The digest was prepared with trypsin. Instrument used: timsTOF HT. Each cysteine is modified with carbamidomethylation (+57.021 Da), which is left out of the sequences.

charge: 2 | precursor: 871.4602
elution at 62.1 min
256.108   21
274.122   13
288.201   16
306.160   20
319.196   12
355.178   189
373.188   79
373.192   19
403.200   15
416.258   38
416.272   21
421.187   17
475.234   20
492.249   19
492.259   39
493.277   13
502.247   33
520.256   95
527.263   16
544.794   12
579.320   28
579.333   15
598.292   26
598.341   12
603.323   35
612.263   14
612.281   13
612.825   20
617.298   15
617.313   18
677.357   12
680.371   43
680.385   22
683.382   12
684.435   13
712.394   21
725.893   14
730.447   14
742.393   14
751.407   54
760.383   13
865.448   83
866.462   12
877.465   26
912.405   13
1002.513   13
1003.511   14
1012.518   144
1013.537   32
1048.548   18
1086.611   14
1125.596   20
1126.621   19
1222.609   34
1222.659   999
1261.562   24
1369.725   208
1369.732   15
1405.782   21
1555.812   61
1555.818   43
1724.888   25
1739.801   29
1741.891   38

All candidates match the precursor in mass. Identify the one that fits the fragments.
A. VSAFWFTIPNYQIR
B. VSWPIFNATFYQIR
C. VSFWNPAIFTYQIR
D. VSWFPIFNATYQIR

Option D: VSWFPIFNATYQIR.

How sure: 99%
Labelled peaks:
- 288.201: y2
- 355.178: b3-H2O
- 373.188: b3
- 416.258: y3
- 421.187: int(SWF)
- 492.259: a4
- 502.247: b4-H2O
- 520.256: b4
- 579.320: y4
- 603.323: y10-NH3^2+
- 617.313: b5
- 680.371: y5
- 712.394: b6-H2O
- 751.407: y6
- 865.448: y7
- 877.465: b7
- 1012.518: y8
- 1125.596: y9
- 1222.659: y10
- 1369.725: y11
- 1555.812: y12